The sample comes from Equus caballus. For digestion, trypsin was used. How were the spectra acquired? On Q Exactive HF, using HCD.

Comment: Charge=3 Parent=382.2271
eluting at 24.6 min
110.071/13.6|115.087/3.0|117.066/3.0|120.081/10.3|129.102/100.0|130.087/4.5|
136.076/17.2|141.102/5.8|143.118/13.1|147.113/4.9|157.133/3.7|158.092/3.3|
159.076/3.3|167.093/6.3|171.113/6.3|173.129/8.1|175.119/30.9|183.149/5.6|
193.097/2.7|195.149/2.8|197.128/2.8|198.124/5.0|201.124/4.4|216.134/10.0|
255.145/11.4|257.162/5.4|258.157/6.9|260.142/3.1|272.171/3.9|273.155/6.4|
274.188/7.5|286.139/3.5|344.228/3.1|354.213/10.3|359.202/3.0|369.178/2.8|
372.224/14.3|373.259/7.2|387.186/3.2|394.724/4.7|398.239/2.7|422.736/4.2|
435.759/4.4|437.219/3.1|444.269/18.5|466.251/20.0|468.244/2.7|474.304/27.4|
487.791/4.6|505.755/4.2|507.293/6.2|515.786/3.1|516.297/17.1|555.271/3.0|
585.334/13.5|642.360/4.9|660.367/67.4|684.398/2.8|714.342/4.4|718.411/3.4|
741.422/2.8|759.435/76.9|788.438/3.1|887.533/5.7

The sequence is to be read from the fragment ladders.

The 3+ precursor ion, m/z 382.2271, has neutral mass 1143.659 Da.

In the y series, reading runs from the C-terminus and begins at water plus a proton (19.018):
y1 175.119: +156.101 = R
y2 274.188: +99.069 = V
y3 373.259: +99.071 = V
y4 474.304: +101.045 = T
y5 660.367: +186.063 = E(+57.02)
y6 759.435: +99.068 = V
y7 887.533: +128.098 = K
Step from the final y ion to the whole peptide (MH+): 257.13 = possibly A + W, or E + K, or R + T (order not shown)

Partial sequence: <257.13>KVE[Carbamidomethyl]TVVR.

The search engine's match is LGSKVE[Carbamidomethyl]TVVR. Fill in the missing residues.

257.13 Da is LGS, whose residues add up to 257.138.
Its calculated mass is 1143.661 Da, and the precursor gives 1143.659.

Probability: 90%
Fragment matches: a2 143.118, y1-17 158.092, b2 171.113, int. TV-28 173.129, y1 175.119, int. SK-18 198.124, int. TV 201.124, int. SK 216.134, int. GSK-18 255.145, y2-17 257.162, int. GSK 273.155, y2 274.188, int. VE[Carbamidomethyl] 286.139, int. VE[Carbamidomethyl]T-18 369.178, int. GSKV 372.224, y3 373.259, int. VE[Carbamidomethyl]T 387.186, y7-17^2 435.759, y7^2 444.269, y4 474.304, y9-18^2 507.293, y9^2 516.297, y5-18 642.360, y5 660.367, y6-18 741.422, y6 759.435, y7 887.533